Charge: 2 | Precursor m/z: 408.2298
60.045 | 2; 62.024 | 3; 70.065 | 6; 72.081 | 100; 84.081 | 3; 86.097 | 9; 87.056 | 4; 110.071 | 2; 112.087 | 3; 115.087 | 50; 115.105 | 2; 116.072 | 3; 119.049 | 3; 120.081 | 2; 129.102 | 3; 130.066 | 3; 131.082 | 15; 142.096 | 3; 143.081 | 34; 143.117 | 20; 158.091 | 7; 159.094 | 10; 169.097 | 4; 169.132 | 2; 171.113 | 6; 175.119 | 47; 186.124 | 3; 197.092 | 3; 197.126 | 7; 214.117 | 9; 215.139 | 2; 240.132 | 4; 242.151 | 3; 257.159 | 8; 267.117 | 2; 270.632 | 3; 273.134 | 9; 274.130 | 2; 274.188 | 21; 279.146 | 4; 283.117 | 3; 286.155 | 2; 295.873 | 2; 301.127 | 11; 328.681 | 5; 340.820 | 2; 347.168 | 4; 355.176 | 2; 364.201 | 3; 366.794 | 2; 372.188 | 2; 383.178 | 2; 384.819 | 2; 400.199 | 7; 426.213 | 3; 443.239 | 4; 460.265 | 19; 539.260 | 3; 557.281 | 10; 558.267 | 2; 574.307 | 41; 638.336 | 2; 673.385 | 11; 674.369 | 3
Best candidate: AAVNVWR
How sure: 0.50
Competing matches: AAVNWVR, 0.25
Annotation (first sequence):
m/z 72.081: imm. V
m/z 87.056: imm. N
m/z 112.087: imm. R-NH3
m/z 115.087: a2
m/z 143.081: b2
m/z 143.117: int(AV-CO)
m/z 158.091: y1-NH3
m/z 171.113: int(AV)
m/z 175.119: y1
m/z 186.124: int(VN-CO)
m/z 214.117: int(VN)
m/z 242.151: b3
m/z 279.146: y4-NH3++
m/z 286.155: int(VW)
m/z 328.681: y5-NH3++
m/z 364.201: y6-NH3++
m/z 400.199: int(NVW)
m/z 443.239: y3-NH3
m/z 460.265: y3
m/z 557.281: y4-NH3
m/z 574.307: y4

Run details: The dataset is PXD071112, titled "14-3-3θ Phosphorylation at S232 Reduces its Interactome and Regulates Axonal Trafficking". The sample originates from Mus musculus. Experimental condition: material: cerebral cortex; genotype: 14-3-3θ S232D knock-in; sex: male; time: 3 months of age; extract: anti-14-3-3θ immunoprecipitation. Proteolysis was carried out with trypsin. Fragment spectra were generated by HCD and measured on LTQ Orbitrap Velos.